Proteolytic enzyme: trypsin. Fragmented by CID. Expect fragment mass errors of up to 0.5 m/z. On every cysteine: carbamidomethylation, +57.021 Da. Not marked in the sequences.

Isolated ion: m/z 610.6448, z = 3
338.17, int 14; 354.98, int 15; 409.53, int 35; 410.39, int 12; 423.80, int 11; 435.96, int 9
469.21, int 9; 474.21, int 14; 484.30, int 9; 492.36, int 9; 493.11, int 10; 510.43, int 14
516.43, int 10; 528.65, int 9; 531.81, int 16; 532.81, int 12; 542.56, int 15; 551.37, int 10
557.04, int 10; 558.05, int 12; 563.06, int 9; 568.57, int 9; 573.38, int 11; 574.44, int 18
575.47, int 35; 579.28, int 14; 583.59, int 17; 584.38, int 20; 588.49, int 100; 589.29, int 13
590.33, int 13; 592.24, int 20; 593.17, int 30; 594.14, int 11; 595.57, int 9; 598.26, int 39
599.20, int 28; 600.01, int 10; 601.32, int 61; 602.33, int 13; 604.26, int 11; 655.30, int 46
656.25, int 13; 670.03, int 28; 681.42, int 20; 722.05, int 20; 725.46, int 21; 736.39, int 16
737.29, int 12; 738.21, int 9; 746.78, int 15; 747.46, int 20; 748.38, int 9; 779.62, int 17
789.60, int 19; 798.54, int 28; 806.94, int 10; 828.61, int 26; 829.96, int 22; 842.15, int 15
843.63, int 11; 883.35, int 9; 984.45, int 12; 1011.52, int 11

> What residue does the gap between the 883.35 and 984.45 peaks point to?
The step is 101.10; threonine (T) has residue mass 101.05 and matches it.

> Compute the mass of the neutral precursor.
1828.913 Da = 3 × (m/z − 1.00728).

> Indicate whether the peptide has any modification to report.
No, nothing to report.

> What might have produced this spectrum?
VHTAAAPVVTDLGEMYR, probability 99%

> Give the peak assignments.
469.21 -> y3; 598.26 -> y4; 655.30 -> y5; 883.35 -> y7; 984.45 -> y8; 542.56 -> y9++; 409.53 -> b4; 551.37 -> b6; 423.80 -> b9++; 474.21 -> b10++; 531.81 -> b11++; 588.49 -> b12++; 681.42 -> b14++; 828.61 -> b16++; 338.17 -> y2 or b3; 746.78 -> y14++ or b15++; 410.39 -> b4 isotope; 656.25 -> y5 isotope